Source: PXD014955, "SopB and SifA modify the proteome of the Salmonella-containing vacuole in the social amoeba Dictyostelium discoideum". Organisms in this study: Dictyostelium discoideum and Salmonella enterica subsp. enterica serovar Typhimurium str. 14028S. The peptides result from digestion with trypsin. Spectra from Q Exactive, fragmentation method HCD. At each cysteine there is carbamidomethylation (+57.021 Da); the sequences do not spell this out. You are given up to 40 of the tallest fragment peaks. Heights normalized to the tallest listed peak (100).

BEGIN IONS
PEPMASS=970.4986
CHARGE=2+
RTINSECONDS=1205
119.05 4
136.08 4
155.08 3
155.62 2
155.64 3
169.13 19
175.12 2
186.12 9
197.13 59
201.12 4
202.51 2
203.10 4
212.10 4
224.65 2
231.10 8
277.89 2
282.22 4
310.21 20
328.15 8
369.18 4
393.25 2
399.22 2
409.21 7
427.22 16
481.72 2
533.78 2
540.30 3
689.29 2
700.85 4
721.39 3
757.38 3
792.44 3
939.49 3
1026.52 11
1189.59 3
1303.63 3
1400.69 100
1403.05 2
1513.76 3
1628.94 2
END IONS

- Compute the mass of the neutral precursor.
  1938.983 Da; that is (m/z − 1.00728) times 2.

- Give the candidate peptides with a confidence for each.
  TEPVIPNYSFALATNFR - secure

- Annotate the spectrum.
  175.12  y1
721.39  y6
792.44  y7
939.49  y8
1026.52  y9
1189.59  y10
1303.63  y11
1400.69  y12
700.85  y12 2+
1513.76  y13
757.38  y13 2+
231.10  b2
328.15  b3
427.22  b4
540.30  b5
409.21  b4-H2O
203.10  a2
399.22  a4
169.13  internal PV-CO
197.13  internal PV
212.10  internal PN
310.21  internal PVI
136.08  imm Y

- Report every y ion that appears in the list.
  y1, y6, y7, y8, y9, y10, y11, y12 and y13.